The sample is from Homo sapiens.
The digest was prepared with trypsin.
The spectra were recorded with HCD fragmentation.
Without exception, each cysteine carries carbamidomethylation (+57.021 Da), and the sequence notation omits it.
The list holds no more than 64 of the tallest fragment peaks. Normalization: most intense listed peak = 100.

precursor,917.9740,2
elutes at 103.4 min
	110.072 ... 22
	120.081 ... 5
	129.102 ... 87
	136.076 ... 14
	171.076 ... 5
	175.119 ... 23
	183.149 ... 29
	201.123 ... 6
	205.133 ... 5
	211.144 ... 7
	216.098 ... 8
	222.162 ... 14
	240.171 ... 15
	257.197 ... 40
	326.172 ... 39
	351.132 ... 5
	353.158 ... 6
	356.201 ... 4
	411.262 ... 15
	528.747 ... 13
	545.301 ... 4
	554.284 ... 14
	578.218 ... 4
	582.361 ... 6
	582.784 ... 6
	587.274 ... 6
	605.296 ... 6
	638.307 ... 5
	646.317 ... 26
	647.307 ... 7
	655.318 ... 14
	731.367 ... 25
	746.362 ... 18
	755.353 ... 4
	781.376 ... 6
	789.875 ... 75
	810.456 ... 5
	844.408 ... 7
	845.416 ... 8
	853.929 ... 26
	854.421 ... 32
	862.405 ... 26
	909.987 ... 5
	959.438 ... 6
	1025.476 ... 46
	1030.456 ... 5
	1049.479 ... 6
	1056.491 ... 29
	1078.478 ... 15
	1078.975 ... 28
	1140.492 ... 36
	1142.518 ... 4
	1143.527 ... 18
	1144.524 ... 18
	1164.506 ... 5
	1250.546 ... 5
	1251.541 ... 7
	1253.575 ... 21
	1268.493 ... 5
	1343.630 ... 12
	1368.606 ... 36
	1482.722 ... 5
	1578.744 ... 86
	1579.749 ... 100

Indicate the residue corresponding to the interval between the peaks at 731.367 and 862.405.
The peaks are 131.038 apart, matching methionine (M) with residue mass 131.040.

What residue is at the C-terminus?
Arginine [R].

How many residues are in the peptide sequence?
A total of 15 residues.

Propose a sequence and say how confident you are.
KKPLDIDYMGEEQLR, probability 0.99

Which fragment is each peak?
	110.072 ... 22 ?
	120.081 ... 5 ?
	129.102 ... 87 ?
	136.076 ... 14 immonium Y
	171.076 ... 5 ?
	175.119 ... 23 y(1)
	183.149 ... 29 internal PL-28
	201.123 ... 6 ?
	205.133 ... 5 ?
	211.144 ... 7 internal PL
	216.098 ... 8 ?
	222.162 ... 14 ?
	240.171 ... 15 b(2)-17
	257.197 ... 40 b(2)
	326.172 ... 39 internal PLD
	351.132 ... 5 ?
	353.158 ... 6 ?
	356.201 ... 4 ?
	411.262 ... 15 ?
	528.747 ... 13 ?
	545.301 ... 4 y(4)
	554.284 ... 14 internal PLDID
	578.218 ... 4 ?
	582.361 ... 6 b(5)
	582.784 ... 6 ?
	587.274 ... 6 ?
	605.296 ... 6 ?
	638.307 ... 5 ?
	646.317 ... 26 ?
	647.307 ... 7 ?
	655.318 ... 14 ?
	731.367 ... 25 y(6)
	746.362 ... 18 ?
	755.353 ... 4 ?
	781.376 ... 6 y(13)-17^2
	789.875 ... 75 y(13)^2
	810.456 ... 5 b(7)
	844.408 ... 7 y(7)-18
	845.416 ... 8 y(14)-17^2
	853.929 ... 26 y(14)^2
	854.421 ... 32 ?
	862.405 ... 26 y(7)
	909.987 ... 5 ?
	959.438 ... 6 ?
	1025.476 ... 46 y(8)
	1030.456 ... 5 ?
	1049.479 ... 6 ?
	1056.491 ... 29 ?
	1078.478 ... 15 ?
	1078.975 ... 28 ?
	1140.492 ... 36 y(9)
	1142.518 ... 4 ?
	1143.527 ... 18 ?
	1144.524 ... 18 ?
	1164.506 ... 5 ?
	1250.546 ... 5 ?
	1251.541 ... 7 ?
	1253.575 ... 21 y(10)
	1268.493 ... 5 ?
	1343.630 ... 12 ?
	1368.606 ... 36 y(11)
	1482.722 ... 5 ?
	1578.744 ... 86 y(13)
	1579.749 ... 100 y(13) M+1

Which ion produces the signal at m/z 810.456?
Assignment for m/z 810.456: b(7), i.e. the first 7 residues (KKPLDID), charge 1+.

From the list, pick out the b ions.
b2, b5 and b7.